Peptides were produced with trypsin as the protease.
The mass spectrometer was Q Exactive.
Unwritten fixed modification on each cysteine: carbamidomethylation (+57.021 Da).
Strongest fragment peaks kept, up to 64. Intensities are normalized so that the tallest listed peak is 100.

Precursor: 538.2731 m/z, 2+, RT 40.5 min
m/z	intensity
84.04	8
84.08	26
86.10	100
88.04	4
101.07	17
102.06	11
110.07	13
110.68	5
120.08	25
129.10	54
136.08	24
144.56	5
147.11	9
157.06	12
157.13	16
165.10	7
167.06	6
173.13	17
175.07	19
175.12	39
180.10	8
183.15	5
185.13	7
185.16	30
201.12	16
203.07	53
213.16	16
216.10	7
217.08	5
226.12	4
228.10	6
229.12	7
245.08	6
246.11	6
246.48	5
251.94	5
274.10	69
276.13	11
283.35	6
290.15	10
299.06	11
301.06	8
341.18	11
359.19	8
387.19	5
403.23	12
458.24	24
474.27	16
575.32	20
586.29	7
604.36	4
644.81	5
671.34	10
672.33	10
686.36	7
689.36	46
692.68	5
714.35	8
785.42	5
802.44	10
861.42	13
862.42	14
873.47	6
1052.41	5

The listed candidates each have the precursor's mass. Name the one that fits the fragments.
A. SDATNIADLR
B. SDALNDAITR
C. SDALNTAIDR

Best fit: C
Matched b and y ions stand at 7 for A, 8 for B and 11 for C.

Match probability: 99%
Ion assignments: imm(L/I) = 86.10, b3 = 274.10, b2 = 203.07, y6 = 689.36, y1 = 175.12, y5 = 575.32, a2 = 175.07, y4 = 474.27, internal AL-28 = 157.13, internal ID-28 = 201.12, y3 = 403.23, y7 = 802.44, y6-17 = 672.33, y6-18 = 671.34, y2 = 290.15, a4 = 359.19, internal AL = 185.13, internal NT = 216.10, internal ID = 229.12, a3 = 246.11, y8 = 873.47, y7-17 = 785.42, b4 = 387.19, imm(D) = 88.04
Probable second peptide in the scan: VIFQQPGER/2 at m/z 537.29, with b2 = 213.16, y4 = 458.24, y5 = 586.29, y6 = 714.35, y7 = 861.42